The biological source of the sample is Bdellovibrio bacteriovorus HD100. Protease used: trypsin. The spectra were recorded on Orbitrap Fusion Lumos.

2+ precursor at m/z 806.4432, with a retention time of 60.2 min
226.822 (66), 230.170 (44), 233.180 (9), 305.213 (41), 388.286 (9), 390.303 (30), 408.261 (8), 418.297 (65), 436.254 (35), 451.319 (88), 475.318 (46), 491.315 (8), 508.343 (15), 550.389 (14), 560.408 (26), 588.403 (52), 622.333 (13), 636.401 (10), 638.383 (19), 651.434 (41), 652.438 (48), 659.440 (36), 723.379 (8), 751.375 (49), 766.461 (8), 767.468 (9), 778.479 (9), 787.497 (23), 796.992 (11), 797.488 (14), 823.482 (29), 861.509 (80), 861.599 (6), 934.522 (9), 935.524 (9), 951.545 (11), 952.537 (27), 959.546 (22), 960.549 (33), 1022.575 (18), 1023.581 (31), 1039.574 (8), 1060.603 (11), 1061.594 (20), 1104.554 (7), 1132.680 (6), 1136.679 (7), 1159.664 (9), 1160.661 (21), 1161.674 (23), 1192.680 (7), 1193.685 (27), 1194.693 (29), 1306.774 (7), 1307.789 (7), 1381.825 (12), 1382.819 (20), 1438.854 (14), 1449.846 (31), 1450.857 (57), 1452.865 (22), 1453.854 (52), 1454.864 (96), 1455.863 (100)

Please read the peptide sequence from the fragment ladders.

The precursor ion at m/z 806.4432 carries charge 2+, so its neutral mass is 1610.872 Da.

From the C-terminus, the y series, with water plus one proton (19.018) as its origin:
y1 451.319: +432.301 = K(+304.21)
y2 508.343: +57.024 = G
y3 636.401: +128.058 = Q
y 861.509: +225.108 = a gap, perhaps P + Q
From: last y ion; to: whole peptide (MH+); difference: 750.37 = a stretch that the mass alone does not identify

Reading from the N-terminal end, the b series starts at a proton (1.007):
b1 436.254: +435.247 = M with the terminal +304.21
b2 622.333: +186.079 = W
b3 751.375: +129.042 = E
b 1104.554: +353.179 = a stretch that the mass alone does not identify
MH+ - H2O - last b ion: 489.31 = a gap, perhaps G + K(+304.21)

The steps fix [TMTpro]-MWE<gap 225.108>QGK[TMTpro], where a mass stands for residues that they leave open.

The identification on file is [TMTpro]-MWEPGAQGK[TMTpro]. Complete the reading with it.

225.108 Da is PGA, whose residues add up to 225.111.
The whole peptide comes to 1610.874 Da, against 1610.872 measured.

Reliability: 99%
Assigned peaks: 305.213 -> cleaved tag; 408.261 -> a1; 436.254 -> b1; 451.319 -> y1; 491.315 -> y2-NH3; 508.343 -> y2; 622.333 -> b2; 636.401 -> y3; 723.379 -> a3; 751.375 -> b3; 861.509 -> y6; 1104.554 -> b7
Looks chimeric with: [TMTpro]-LGIAQGDTVK[TMTpro]/2 at m/z 805.49, with 475.318 -> b2; 550.389 -> y2; 588.403 -> b3; 651.434 -> y3; 659.440 -> b4; 766.461 -> y4; 787.497 -> b5; 823.482 -> y5; 951.545 -> y6; 959.546 -> b7; 1022.575 -> y7; 1159.664 -> b9; 1192.680 -> y9